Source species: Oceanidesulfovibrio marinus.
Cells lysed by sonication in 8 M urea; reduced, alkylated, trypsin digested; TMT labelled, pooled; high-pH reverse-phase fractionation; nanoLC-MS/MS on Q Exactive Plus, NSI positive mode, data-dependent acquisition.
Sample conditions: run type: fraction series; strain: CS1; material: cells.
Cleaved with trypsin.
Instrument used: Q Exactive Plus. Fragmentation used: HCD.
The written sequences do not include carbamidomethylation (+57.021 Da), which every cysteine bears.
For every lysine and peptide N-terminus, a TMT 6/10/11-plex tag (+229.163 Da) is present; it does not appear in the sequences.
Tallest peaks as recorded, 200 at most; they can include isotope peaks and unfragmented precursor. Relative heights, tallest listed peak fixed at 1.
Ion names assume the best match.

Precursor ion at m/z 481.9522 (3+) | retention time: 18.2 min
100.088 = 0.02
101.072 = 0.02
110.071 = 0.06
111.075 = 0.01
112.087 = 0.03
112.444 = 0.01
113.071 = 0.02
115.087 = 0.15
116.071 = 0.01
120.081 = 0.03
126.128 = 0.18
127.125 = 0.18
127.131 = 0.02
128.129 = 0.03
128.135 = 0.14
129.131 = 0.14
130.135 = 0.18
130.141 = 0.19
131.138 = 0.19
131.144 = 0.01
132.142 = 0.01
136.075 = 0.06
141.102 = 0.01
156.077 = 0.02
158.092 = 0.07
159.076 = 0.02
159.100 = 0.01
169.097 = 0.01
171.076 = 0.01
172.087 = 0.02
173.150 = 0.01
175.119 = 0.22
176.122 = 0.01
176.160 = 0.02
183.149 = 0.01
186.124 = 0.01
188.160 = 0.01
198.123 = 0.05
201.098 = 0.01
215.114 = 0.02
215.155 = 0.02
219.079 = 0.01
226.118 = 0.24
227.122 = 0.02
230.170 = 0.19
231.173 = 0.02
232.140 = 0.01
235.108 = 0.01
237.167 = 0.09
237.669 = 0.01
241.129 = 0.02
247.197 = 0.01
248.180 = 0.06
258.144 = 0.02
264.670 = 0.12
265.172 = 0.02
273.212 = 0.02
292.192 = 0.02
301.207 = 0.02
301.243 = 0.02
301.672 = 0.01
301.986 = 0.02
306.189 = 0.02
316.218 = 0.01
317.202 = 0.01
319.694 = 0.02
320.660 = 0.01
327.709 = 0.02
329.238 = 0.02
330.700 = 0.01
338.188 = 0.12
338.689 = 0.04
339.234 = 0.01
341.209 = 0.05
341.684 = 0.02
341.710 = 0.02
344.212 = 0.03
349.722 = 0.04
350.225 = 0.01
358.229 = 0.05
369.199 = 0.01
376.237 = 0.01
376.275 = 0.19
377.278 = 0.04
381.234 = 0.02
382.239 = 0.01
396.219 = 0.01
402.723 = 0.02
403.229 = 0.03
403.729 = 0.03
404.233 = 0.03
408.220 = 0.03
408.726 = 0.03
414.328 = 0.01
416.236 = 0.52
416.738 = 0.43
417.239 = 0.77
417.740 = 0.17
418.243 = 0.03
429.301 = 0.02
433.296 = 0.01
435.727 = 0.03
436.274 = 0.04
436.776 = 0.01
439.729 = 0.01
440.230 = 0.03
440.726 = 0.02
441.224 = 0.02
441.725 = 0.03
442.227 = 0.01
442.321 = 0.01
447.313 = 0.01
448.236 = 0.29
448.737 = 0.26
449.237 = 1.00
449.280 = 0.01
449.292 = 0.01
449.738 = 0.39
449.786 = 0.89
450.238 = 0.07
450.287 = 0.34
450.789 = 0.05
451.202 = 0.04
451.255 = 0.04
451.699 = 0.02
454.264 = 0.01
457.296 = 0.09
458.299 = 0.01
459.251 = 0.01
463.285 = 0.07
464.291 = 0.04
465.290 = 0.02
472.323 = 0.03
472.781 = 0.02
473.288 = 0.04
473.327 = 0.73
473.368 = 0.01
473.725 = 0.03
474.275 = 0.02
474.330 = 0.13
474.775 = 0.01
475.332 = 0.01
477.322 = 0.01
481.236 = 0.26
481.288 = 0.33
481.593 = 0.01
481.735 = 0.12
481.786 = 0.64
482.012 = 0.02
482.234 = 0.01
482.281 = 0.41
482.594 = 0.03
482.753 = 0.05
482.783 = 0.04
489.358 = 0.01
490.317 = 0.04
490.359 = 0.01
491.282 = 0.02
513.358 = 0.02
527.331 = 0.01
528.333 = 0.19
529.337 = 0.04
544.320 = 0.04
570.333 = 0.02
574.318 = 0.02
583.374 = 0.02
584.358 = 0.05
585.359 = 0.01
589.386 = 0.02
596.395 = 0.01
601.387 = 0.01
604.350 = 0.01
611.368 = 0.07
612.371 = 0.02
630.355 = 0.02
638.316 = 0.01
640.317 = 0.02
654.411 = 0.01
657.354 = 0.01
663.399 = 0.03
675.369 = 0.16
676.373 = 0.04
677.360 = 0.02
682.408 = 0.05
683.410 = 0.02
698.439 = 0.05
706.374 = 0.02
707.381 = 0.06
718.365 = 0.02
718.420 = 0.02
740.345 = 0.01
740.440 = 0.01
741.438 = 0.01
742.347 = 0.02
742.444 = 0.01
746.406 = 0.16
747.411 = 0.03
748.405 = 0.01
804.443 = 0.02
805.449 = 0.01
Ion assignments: 376.28: y1+, 473.33: y2+, 237.17: y2++, 601.39: y3+, 698.44: y4+, 349.72: y4++, 358.23: b1+, 457.30: b2+, 528.33: b3+, 675.37: b4+, 746.41: b5+, 583.37: y3-H2O+, 584.36: y3-NH3+, 341.21: y4-NH3++, 611.37: b4-CH4SO+, 657.35: b4-H2O+, 682.41: b5-CH4SO+, 429.30: a2+, 101.07: Q immonium, 230.17: cleaved tag, 126.13: reporter, 127.13: reporter, 127.13: reporter, 128.13: reporter, 128.14: reporter, 129.13: reporter, 130.14: reporter, 130.14: reporter, 131.14: reporter, 131.14: reporter, 132.14: reporter isotope, 231.17: cleaved tag isotope, 237.67: y2++ isotope, 341.71: y4-NH3++ isotope, 350.23: y4++ isotope, 377.28: y1+ isotope, 458.30: b2+ isotope, 529.34: b3+ isotope, 585.36: y3-NH3+ isotope, 612.37: b4-CH4SO+ isotope, 676.37: b4+ isotope, 683.41: b5-CH4SO+ isotope, 747.41: b5+ isotope
Interpretation: QVAM[Oxidation]APQPK
Confidence: 99%
Other contenders: none
Monoisotopic mass: 1442.8321 Da; Mass error: +1.8 ppm; Bond coverage: 8 of 8; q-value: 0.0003; Order taken from the database: none